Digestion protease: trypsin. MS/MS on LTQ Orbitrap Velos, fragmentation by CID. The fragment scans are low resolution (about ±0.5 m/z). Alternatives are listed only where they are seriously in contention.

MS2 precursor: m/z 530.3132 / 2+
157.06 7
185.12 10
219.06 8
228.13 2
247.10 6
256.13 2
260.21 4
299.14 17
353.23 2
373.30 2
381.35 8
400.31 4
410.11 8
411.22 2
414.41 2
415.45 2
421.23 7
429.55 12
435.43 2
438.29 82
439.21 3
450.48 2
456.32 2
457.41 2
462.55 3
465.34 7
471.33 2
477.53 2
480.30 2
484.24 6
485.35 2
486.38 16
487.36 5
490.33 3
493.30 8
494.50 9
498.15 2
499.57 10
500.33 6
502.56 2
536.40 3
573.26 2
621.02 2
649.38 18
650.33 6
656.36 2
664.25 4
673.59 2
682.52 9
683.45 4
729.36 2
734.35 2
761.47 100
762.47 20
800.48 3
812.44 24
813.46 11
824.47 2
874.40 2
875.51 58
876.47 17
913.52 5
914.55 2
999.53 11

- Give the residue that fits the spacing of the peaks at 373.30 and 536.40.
  That is a gap of 163.10, so it matches tyrosine (Y) (residue mass 163.06).

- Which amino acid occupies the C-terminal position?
  K = lysine.

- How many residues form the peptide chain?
  9 amino acid residues.

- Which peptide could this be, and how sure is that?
  ALNPQYILK
Confidence in the match: very strong, 99%

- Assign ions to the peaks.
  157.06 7 a2+
185.12 10 b2+
219.06 8 ?
228.13 2 ?
247.10 6 ?
256.13 2 ?
260.21 4 y2+
299.14 17 b3+
353.23 2 ?
373.30 2 y3+
381.35 8 y6++
400.31 4 ?
410.11 8 ?
411.22 2 ?
414.41 2 ?
415.45 2 ?
421.23 7 ?
429.55 12 ?
435.43 2 ?
438.29 82 y7++
439.21 3 ?
450.48 2 ?
456.32 2 ?
457.41 2 ?
462.55 3 ?
465.34 7 ?
471.33 2 ?
477.53 2 ?
480.30 2 ?
484.24 6 ?
485.35 2 ?
486.38 16 ?
487.36 5 ?
490.33 3 ?
493.30 8 ?
494.50 9 ?
498.15 2 ?
499.57 10 ?
500.33 6 ?
502.56 2 ?
536.40 3 y4+
573.26 2 ?
621.02 2 ?
649.38 18 ?
650.33 6 ?
656.36 2 ?
664.25 4 ?
673.59 2 ?
682.52 9 ?
683.45 4 ?
729.36 2 ?
734.35 2 ?
761.47 100 y6+
762.47 20 y6+ iso1
800.48 3 b7+
812.44 24 ?
813.46 11 ?
824.47 2 ?
874.40 2 ?
875.51 58 y7+
876.47 17 y7+ iso1
913.52 5 b8+
914.55 2 b8+ iso1
999.53 11 ?

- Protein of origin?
  Elongation factor Ts (tsf, Q601Z2, Mesomycoplasma hyopneumoniae), residues 187 to 195.

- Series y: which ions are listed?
  y2, y3, y4, y6 and y7.